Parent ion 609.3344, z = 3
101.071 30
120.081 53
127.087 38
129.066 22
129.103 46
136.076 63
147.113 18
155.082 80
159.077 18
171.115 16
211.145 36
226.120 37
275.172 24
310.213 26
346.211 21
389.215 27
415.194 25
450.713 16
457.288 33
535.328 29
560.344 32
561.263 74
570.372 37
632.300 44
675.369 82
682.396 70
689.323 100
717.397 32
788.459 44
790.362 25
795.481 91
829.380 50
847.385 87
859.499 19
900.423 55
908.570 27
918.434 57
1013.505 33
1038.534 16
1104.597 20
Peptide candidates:
  GPAPLVFIIAGTGAGDNAGK (confident)
PTMs: none | Calculated mass: 1824.9734 Da | Explained intensity: 75% | Cleavages seen: 14 of 19 | Source protein: AB hydrolase-1 domain-containing protein (DVU_3157, Q726F1) | Location: 122-141
Peak annotations:
| m/z | ion |
|---|---|
| 101.071 | internal AG-CO |
| 120.081 | imm(F) |
| 127.087 | a2 |
| 129.066 | internal AG |
| 129.103 | y1-H2O |
| 147.113 | y1 |
| 155.082 | b2 |
| 159.077 | internal GT |
| 211.145 | internal PL |
| 226.120 | b3 |
| 275.172 | y3 |
| 310.213 | internal PLV |
| 389.215 | y4 |
| 415.194 | y10-H2O^2+ |
| 450.713 | y11-H2O^2+ |
| 535.328 | b6 |
| 561.263 | y6 |
| 632.300 | y7 |
| 682.396 | b7 |
| 689.323 | y8 |
| 790.362 | y9 |
| 795.481 | b8 |
| 829.380 | y10-H2O |
| 847.385 | y10 |
| 900.423 | y11-H2O |
| 908.570 | b9 |
| 918.434 | y11 |
| 1013.505 | y12-H2O |

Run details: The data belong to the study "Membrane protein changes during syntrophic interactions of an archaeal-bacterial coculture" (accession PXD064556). The study's record names Nitratidesulfovibrio vulgaris str. Hildenborough and Methanococcus maripaludis S2. Conditions of this sample: material: whole cells; medium: CCMA medium, anaerobic, 37 °C; time: stationary phase. The proteins had been digested by trypsin. Data were collected with HCD fragmentation on Orbitrap Exploris 480.